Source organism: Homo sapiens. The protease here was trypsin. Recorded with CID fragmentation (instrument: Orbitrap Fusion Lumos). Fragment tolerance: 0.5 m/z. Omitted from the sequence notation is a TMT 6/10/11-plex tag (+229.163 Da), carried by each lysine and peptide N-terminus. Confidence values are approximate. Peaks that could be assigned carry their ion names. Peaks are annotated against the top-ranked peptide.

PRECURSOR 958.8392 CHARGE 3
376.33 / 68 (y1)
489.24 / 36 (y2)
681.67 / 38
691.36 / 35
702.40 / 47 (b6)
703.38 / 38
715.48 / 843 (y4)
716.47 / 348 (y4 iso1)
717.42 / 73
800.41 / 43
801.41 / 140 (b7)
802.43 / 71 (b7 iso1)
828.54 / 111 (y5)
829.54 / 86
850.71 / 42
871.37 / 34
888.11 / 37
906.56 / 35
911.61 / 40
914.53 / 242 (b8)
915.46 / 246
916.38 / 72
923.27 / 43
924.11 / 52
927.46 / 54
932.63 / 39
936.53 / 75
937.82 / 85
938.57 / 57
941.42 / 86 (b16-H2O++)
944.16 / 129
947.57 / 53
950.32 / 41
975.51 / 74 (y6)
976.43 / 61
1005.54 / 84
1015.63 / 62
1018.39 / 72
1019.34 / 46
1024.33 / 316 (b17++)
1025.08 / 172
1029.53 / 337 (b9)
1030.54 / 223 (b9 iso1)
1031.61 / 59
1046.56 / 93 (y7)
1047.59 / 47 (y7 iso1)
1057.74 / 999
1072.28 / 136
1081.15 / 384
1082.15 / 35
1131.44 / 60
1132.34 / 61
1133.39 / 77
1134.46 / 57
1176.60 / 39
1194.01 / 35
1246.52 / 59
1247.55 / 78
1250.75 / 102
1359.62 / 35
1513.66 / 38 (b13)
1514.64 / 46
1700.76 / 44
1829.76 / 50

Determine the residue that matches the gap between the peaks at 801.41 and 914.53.
The interval measures 113.12 and matches leucine or isoleucine (L/I), residue mass 113.08.

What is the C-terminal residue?
K (lysine).

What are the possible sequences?
TAAASAVLDPEEEWEAM[Oxidation]LPELK (secure)